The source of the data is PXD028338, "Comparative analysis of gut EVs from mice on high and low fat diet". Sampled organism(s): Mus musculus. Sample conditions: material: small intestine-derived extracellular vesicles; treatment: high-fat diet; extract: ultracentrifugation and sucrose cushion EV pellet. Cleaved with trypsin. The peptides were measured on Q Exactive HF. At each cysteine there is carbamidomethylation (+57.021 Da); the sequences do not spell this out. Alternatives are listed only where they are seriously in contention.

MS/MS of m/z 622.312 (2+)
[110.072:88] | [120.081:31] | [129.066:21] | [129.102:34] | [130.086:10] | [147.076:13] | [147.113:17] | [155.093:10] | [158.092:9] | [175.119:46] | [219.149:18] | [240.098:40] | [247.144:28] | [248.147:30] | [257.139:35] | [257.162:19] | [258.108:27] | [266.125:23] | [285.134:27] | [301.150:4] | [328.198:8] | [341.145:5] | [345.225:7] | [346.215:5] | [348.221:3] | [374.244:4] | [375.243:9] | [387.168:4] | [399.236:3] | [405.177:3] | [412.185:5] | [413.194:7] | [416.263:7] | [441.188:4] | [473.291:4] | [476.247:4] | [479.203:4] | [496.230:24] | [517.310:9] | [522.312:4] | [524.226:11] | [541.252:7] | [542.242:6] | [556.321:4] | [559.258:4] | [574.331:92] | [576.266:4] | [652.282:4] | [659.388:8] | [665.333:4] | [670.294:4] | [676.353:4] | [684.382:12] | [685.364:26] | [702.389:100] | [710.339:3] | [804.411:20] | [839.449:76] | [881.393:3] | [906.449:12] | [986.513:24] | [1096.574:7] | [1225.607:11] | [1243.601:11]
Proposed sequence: EQFHQGTAAVR
Match probability: 0.99
Modifications: none; Theoretical neutral mass: 1242.6105 Da; Matched intensity: 70%; Backbone bonds with an ion: 8 of 10; Residues the ladder does not order: E1-Q2, A9-V10
Annotation: 702.389 [y7], 574.331 [y6], 110.072 [immonium H], 839.449 [y8], 175.119 [y1], 240.098 [b2-H2O], 257.139 [FH-CO internal], 120.081 [immonium F], 258.108 [b2], 285.134 [FH internal], 685.364 [y7-NH3], 986.513 [y9], 266.125 [HQ internal], 257.162 [y2-NH3], 684.382 [y7-H2O], 524.226 [b4-H2O], 517.310 [y5], 158.092 [y1-NH3], 328.198 [y3-NH3], 345.225 [y3], 413.194 [QFH internal], 1096.574 [y10-H2O], 416.263 [y4], 541.252 [QFHQ internal], 542.242 [b4], 556.321 [y6-H2O], 652.282 [b5-H2O], 301.150 [GTAA internal], 670.294 [b5], 387.168 [b3-H2O], 399.236 [y4-NH3], 881.393 [b8-H2O], 405.177 [b3]